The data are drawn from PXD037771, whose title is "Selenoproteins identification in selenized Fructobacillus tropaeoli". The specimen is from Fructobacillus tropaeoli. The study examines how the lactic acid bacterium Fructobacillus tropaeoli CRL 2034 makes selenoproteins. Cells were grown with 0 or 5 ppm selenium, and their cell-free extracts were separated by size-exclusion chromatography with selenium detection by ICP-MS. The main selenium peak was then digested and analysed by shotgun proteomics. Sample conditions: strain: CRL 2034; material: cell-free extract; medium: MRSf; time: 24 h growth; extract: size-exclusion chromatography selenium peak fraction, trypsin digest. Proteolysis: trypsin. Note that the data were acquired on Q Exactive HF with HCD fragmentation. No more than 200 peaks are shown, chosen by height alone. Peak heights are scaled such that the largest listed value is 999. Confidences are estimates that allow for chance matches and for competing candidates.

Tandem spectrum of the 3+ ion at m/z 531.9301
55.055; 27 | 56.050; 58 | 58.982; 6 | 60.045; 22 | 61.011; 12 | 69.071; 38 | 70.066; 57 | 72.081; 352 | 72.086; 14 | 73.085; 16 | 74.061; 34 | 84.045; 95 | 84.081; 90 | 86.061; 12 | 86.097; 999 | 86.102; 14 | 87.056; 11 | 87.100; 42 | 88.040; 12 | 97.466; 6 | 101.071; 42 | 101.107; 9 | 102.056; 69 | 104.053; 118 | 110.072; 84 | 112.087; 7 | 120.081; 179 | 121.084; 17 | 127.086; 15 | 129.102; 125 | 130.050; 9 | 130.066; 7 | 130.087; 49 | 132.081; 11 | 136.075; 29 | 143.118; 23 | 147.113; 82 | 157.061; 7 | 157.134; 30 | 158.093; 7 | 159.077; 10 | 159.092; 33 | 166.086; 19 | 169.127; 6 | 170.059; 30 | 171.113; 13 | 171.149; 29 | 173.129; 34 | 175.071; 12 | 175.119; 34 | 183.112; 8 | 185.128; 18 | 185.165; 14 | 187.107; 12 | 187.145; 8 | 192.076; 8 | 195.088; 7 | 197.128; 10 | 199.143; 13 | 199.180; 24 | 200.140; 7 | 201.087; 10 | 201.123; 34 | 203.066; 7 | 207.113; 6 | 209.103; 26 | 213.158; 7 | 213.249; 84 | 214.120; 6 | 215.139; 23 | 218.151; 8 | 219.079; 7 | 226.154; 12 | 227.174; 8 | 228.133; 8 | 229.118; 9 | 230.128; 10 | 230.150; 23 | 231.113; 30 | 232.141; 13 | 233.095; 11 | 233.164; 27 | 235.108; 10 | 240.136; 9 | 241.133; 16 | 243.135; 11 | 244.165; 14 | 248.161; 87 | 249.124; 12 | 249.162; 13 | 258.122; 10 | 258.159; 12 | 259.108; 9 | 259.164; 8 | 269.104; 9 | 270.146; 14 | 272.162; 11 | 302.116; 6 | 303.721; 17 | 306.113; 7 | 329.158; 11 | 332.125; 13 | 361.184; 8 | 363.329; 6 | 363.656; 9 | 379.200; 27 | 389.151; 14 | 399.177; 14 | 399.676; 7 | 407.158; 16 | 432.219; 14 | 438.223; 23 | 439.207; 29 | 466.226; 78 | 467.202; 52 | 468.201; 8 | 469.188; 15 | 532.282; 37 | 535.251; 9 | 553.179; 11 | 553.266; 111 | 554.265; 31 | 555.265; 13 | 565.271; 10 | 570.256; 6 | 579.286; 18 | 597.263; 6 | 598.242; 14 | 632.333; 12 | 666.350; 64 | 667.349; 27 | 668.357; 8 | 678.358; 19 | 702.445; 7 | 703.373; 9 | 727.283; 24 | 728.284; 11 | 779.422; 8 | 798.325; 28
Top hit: QFAHMEAIISSMTK
Probability correct: 90%
Molecular formula: C69H112N18O21S2
Share of listed intensity explained: 63%
Bonds covered: 5 of 13
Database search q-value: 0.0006
Species: Fructobacillus tropaeoli
Neutral mass: 1592.768 Da
Ions assigned: y1 at 147.113, y1 2+ at 74.061, y2 at 248.161, y3 at 379.200, y5 at 553.266, y6 at 666.350, y1-H2O at 129.102, y1-NH3 at 130.087, y2-H2O at 230.150, y5-H2O at 535.251, b2-H2O at 258.122, b2-NH3 at 259.108, b3-H2O at 329.158, b4-NH3 at 467.202, b5-H2O at 597.263, b5-NH3 at 598.242, b6-NH3 at 727.283, b6-H2O 2+ at 363.656, b7-NH3 at 798.325, b7-H2O 2+ at 399.177, a1 at 101.071, internal SS-H2O at 157.061, internal AI-CO at 157.134, internal IS-CO at 173.129, internal SS at 175.071, internal IS-H2O at 183.112, internal AI at 185.128, internal II-CO at 199.180, internal EA at 201.087, internal IS at 201.123, internal AH at 209.103, internal SM at 219.079, internal II at 227.174, internal MT at 233.095, internal SSM at 306.113, internal MEA at 332.125, internal SSMT at 407.158, internal AHME at 469.188, immonium S at 60.045, immonium E-H2O at 84.045, immonium K-NH3 at 84.081, immonium L/I at 86.097, immonium K at 101.107, immonium E at 102.056, immonium M at 104.053, immonium H at 110.072, immonium F at 120.081, immonium L/I M+1 at 87.100, immonium F M+1 at 121.084, y2 M+1 at 249.162, b7-H2O 2+ M+1 at 399.676, b4-NH3 M+1 at 468.201, y5 M+1 at 554.265, y5 M+2 at 555.265, y6 M+1 at 667.349, y6 M+2 at 668.357, b6-NH3 M+1 at 728.284